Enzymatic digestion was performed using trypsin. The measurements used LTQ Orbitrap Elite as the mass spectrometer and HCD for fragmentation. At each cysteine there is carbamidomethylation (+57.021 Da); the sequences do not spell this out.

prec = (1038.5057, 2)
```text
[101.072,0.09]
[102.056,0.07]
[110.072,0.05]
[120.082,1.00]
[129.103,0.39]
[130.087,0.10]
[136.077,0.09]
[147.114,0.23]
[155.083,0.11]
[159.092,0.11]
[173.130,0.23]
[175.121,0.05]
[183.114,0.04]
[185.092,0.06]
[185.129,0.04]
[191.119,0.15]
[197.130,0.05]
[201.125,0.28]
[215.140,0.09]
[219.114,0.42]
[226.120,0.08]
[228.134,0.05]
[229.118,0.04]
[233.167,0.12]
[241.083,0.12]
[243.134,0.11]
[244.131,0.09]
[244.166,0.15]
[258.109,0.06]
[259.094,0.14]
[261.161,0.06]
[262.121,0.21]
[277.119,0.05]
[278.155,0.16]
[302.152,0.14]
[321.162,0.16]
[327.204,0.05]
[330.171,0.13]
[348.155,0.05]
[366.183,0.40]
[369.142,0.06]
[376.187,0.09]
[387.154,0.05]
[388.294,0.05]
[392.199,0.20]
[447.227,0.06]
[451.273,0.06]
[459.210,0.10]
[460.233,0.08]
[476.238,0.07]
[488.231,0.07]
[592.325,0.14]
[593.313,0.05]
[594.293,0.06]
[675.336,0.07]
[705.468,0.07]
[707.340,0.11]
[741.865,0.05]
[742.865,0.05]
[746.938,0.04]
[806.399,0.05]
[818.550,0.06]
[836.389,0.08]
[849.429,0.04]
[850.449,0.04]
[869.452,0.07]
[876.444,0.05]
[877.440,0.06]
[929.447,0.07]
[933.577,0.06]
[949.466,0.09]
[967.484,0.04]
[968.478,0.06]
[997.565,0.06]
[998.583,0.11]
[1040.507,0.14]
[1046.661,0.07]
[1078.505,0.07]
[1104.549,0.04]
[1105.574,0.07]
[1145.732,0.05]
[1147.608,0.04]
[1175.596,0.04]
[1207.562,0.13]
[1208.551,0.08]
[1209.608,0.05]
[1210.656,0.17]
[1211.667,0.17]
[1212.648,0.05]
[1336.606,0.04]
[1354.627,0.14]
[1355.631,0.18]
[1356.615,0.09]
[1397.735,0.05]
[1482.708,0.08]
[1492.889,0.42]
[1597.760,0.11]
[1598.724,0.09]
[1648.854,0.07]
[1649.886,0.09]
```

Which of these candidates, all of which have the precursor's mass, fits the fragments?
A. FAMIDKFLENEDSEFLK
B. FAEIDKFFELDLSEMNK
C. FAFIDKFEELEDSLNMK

C fits best.

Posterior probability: 99%
Fragment ions: 102.056 is immonium E; 120.082 is immonium F; 129.103 is y1-H2O; 130.087 is y1-NH3; 147.114 is y1; 191.119 is a2; 219.114 is b2; 278.155 is y2; 366.183 is b3; 376.187 is internal FID; 392.199 is y3; 447.227 is internal AFID; 592.325 is y5; 594.293 is b5; 707.340 is y6; 741.865 is y12²⁺; 742.865 is b12²⁺; 836.389 is y7; 869.452 is b7; 929.447 is y15²⁺; 949.466 is y8; 1078.505 is y9; 1207.562 is y10; 1336.606 is y11-H2O; 1354.627 is y11; 1355.631 is y11 iso1; 1482.708 is y12; 1597.760 is y13